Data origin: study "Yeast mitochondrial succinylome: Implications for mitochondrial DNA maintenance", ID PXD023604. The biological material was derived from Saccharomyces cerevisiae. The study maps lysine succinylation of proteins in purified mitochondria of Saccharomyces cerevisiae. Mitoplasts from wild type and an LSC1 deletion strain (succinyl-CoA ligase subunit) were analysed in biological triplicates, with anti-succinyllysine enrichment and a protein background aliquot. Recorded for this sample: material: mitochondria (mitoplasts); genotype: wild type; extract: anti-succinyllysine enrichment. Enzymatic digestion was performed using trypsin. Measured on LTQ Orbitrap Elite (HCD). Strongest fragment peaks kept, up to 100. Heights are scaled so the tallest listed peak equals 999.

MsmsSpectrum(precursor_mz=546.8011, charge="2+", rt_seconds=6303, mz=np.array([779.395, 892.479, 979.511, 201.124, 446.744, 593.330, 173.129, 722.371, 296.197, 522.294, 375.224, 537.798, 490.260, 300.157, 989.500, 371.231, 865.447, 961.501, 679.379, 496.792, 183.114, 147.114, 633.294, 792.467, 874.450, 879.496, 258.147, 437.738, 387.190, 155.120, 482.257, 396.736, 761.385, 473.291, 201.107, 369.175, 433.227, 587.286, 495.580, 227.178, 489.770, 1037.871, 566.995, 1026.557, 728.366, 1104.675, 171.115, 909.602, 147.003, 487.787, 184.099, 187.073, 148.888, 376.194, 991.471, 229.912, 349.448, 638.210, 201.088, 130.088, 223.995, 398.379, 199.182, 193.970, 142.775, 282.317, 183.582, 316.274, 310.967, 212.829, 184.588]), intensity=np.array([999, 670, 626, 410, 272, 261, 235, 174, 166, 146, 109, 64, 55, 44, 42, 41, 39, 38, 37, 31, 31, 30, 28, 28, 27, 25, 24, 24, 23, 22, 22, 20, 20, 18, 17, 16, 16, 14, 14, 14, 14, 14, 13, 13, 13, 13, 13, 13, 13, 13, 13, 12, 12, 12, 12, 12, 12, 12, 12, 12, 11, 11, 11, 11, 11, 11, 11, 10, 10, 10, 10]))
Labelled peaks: y_1 +K at 147.114; y_2 +K[+100.0160] at 375.224; y_3 +F at 522.294; y_4 +A at 593.330; y_5 +E at 722.371; y_6 +G at 779.395; y_7 +L at 892.479; y_7++ at 446.744; y_8 +S at 979.511; y_8++ at 490.260; b_2 +LS at 201.124; b_4 +LG at 371.231; y_1-NH3 at 130.088; y_6-H2O at 761.385; y_7-H2O++ at 437.738; y_8-H2O at 961.501; b_2-H2O at 183.114; b_3-H2O at 296.197; b_5-H2O at 482.257; a_2 at 173.129; parent-H2O++ at 537.798; int. LG at 171.115; int. GE at 187.073; int. EA at 201.088; int. SLG at 258.147; int. LGE at 300.157; int. SLGE at 387.190
Candidate peptides:
  LSLGEAFK[+100.0160]K (confidence 90%)
  LSLGEAFKK[+100.0160] (confidence 5%)
Matched intensity: 86%; Bonds covered: 8 of 8; Precursor neutral mass: 1091.588 Da